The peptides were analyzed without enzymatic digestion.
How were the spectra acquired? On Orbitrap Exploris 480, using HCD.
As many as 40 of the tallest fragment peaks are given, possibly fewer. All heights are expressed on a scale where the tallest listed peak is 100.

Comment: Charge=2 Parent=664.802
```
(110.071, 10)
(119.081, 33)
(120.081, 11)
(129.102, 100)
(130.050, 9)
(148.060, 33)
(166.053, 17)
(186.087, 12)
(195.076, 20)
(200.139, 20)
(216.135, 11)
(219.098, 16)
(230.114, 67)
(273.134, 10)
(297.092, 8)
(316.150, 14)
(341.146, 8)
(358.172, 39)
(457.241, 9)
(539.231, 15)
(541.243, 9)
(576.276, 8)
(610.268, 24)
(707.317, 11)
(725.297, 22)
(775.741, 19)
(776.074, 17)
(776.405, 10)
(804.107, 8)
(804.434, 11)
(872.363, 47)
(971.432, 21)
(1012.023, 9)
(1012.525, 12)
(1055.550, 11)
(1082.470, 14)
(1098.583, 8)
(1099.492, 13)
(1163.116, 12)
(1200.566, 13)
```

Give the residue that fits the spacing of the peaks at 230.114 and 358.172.
The spacing of 128.058 matches glutamine (Q), whose residue mass is 128.059.

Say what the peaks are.
230.114 b2, 872.363 y7, 358.172 b3, 610.268 y5, 725.297 y6, 971.432 y8, 200.139 int(AK), 166.053 y1, 539.231 y4, 1082.470 y9-NH3, 1099.492 y9, 120.081 immonium F, 457.241 b4, 541.243 y9-H2O^2, 341.146 b3-NH3, 297.092 y2

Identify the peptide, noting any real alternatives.
TQQVFDAKNMM[+15.9949] 0.95